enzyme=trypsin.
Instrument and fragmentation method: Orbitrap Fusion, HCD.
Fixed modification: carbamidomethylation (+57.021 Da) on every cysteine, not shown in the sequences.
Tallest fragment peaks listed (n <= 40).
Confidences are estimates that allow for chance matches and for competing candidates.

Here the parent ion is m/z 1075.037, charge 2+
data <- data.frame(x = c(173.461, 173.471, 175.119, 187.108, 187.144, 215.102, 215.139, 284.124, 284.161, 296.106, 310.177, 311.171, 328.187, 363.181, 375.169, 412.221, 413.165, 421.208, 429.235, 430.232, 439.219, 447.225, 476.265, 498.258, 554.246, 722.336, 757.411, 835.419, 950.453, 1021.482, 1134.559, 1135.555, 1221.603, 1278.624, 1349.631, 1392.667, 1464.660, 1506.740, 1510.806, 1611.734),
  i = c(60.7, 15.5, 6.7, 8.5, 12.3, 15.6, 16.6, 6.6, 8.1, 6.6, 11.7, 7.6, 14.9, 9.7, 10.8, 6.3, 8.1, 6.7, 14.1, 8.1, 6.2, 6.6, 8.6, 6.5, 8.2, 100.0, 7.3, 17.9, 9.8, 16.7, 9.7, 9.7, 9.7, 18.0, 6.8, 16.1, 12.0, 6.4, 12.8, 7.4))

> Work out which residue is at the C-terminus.
Lysine [K].

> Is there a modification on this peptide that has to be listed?
No reportable modification.

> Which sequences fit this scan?
DVITSQLNGSLADIPADEYK
Estimated confidence: 0.99

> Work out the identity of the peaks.
722.336 y6, 1278.624 y12, 835.419 y7, 1021.482 y9, 215.139 int(IT), 1392.667 y13, 215.102 b2, 328.187 b3, 429.235 b4, 187.144 int(IT-CO), 310.177 y2, 950.453 y8, 1135.555 y10 M+1, 1134.559 y10, 1221.603 y11, 187.108 a2, 554.246 y4, 430.232 int(ITSQ), 413.165 int(PADE), 757.411 b7, 421.208 y3-H2O, 284.124 int(PAD), 498.258 b5-H2O, 439.219 y3

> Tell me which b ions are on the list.
b2, b3, b4 and b7.

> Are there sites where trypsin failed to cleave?
No missed cleavages.